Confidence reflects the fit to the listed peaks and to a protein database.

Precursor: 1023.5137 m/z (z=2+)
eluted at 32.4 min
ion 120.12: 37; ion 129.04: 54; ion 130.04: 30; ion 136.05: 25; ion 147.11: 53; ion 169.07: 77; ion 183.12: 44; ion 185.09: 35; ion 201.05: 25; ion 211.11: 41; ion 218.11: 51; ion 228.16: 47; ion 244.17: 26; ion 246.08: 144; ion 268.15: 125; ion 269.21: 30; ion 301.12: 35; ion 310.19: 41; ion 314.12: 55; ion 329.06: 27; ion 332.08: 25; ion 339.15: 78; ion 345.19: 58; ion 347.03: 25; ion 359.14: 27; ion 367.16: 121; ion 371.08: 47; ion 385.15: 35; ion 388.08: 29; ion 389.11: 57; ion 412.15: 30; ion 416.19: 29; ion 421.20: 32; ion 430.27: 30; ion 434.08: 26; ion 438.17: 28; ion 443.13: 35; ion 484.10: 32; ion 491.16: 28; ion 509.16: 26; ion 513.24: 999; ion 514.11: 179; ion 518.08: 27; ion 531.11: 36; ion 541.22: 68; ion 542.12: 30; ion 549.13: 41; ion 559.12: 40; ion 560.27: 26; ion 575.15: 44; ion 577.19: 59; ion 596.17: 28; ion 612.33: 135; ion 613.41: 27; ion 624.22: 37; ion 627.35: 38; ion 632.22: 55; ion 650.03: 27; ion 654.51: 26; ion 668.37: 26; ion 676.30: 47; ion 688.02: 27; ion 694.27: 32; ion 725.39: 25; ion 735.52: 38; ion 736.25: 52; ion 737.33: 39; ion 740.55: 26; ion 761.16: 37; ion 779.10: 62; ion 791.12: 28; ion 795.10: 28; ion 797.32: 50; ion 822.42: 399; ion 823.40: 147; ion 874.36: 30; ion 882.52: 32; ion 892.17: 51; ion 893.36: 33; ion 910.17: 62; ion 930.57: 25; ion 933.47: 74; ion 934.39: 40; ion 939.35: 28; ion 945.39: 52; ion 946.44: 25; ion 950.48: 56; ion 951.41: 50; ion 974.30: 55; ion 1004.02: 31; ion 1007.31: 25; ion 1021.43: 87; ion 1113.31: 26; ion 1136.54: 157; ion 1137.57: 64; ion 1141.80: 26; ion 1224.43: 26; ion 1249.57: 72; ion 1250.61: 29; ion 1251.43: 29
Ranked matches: {"DSEGC[Carbamidomethyl]TFLDAQPLVPAVVK": "99%"}
Modifications: carbamidomethylation on C5; Formula: C90H144N22O30S; Precursor error: -0.5 ppm; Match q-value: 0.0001; Protein: LD40415p (Dmel\CG14005, Q9VMM4); Protein's organism: Drosophila melanogaster; Observed mass: 2045.013 Da; Stretches of unproven order: D1-E3
Fragment annotation: 129.04 (y1-H2O), 147.11 (y1), 246.08 (y2), 332.08 (b3), 345.19 (y3), 371.08 (b4-H2O), 389.11 (b4), 416.19 (y4), 513.24 (y5), 514.11 (y5 M+1), 531.11 (b5-H2O), 549.13 (b5), 612.33 (y6), 613.41 (y6 M+1), 650.03 (b6), 725.39 (y7), 779.10 (b7-H2O), 822.42 (y8), 823.40 (y8 M+1), 892.17 (b8-H2O), 893.36 (b8-H2O M+1), 910.17 (b8), 933.47 (y9-NH3), 934.39 (y9-NH3 M+1), 950.48 (y9), 1007.31 (b9-H2O), 1021.43 (y10), 1136.54 (y11), 1137.57 (y11 M+1), 1224.43 (b11), 1249.57 (y12), 1250.61 (y12 M+1)

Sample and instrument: The study covers Drosophila melanogaster and Homo sapiens. Conditions of this sample: strain: S2. Cleavage enzyme: trypsin. These spectra were measured on Orbitrap Fusion. MS2 resolution: low (0.5 m/z tolerance).